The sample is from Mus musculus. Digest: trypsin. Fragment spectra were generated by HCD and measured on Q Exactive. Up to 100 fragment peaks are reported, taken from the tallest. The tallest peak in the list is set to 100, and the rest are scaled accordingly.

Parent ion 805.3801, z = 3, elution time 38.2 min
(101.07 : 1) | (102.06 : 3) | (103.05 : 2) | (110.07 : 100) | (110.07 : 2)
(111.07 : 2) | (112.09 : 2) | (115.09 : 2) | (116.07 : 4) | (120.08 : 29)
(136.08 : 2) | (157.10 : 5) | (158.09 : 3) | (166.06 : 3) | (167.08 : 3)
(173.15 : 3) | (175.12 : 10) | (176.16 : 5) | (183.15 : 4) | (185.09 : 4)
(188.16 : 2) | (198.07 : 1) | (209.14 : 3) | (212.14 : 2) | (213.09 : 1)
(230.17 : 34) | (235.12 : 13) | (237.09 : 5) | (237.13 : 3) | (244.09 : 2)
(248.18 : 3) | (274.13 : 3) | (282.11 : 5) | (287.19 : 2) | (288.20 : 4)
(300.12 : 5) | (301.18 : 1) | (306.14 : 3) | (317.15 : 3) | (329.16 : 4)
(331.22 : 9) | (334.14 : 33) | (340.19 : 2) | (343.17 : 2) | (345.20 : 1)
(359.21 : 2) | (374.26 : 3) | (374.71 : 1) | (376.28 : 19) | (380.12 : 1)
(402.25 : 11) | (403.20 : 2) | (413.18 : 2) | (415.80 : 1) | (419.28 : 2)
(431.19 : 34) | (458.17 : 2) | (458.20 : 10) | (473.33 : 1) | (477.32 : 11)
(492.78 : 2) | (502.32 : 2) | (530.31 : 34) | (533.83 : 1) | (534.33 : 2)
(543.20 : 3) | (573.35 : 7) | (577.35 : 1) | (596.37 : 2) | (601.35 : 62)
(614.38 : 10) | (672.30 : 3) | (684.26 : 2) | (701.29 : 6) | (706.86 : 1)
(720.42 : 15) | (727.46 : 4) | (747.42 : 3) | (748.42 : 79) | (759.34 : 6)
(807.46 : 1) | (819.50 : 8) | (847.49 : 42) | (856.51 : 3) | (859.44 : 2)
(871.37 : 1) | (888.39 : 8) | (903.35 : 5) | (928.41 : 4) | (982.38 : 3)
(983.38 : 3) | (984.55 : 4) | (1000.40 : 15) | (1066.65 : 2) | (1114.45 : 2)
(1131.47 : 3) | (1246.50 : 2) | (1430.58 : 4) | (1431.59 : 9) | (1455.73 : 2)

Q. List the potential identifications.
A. (tmt)-TAQAFVHPSDQDEGRDPPW(diox) [strong, 90%]

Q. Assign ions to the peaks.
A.
* 101.07 = Imm-Q
* 102.06 = Imm-E
* 110.07 = Imm-H
* 112.09 = Imm-R-NH3
* 120.08 = Imm-F
* 157.10 = internal PS-CO
* 167.08 = internal PS-H2O
* 185.09 = internal PS
* 209.14 = internal VH-CO
* 213.09 = internal DP
* 230.17 = intact tag
* 235.12 = internal HP
* 237.09 = y1
* 237.13 = internal VH
* 244.09 = internal DQ
* 282.11 = internal PSD-H2O
* 300.12 = internal PSD
* 329.16 = internal GRD
* 331.22 = b1
* 334.14 = y2
* 343.17 = internal EGR
* 374.26 = a2
* 402.25 = b2
* 413.18 = y3-H2O
* 431.19 = y3
* 458.20 = internal DEGR
* 492.78 = b7^2+
* 502.32 = a3
* 530.31 = b3
* 543.20 = internal PSDQD
* 573.35 = a4
* 601.35 = b4
* 720.42 = a5
* 748.42 = b5
* 759.34 = y6
* 819.50 = a6
* 847.49 = b6
* 888.39 = y7
* 984.55 = b7
* 1114.45 = y9-NH3
* 1131.47 = y9
* 1246.50 = y10
* 1430.58 = y12

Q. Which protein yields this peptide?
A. tRNA (guanine(6)-N(2))-methyltransferase THUMP3 (Thumpd3, P97770), residues 487 to 505.

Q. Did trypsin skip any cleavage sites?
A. 1 altogether: after R15.

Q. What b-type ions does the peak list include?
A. b1, b2, b3, b4, b5, b6 and b7.

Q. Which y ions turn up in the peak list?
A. y1, y2, y3, y6, y7, y9, y10 and y12.